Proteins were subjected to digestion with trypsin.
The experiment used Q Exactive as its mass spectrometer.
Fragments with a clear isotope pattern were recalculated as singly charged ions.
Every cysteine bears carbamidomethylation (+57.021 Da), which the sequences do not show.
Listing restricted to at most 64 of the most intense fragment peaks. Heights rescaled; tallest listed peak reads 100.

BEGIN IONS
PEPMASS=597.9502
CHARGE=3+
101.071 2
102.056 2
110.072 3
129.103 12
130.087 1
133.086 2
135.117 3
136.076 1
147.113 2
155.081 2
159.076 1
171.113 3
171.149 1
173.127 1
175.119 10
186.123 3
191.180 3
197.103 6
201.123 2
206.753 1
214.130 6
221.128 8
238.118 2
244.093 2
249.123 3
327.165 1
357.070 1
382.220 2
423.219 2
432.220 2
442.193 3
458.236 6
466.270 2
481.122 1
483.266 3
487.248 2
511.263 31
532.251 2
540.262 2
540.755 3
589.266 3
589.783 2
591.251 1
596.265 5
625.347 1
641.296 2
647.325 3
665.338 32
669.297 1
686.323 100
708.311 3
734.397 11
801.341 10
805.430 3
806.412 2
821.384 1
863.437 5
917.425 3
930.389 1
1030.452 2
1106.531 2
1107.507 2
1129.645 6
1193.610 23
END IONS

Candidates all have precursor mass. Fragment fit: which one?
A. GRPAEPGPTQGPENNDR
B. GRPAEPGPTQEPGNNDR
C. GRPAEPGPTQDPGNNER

The answer is C, GRPAEPGPTQDPGNNER.

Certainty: 0.99
Assignments:
y1 175.12
y4 532.25
y5 589.27
y6 686.32
y7 801.34
y9 1030.45
y12^2 641.30
b2 214.13
b4 382.22
b5 511.26
b7 665.34
b9 863.44
b9^2 432.22
b11 1106.53
y6-NH3 669.30
b2-NH3 197.10
b7-H2O 647.33
b9-H2O^2 423.22
b10-H2O^2 487.25
a5 483.27
int. PG 155.08
int. QD 244.09
int. PTQ 327.17
int. PTQD 442.19
int. PGPTQD 596.27
Q immonium 101.07
E immonium 102.06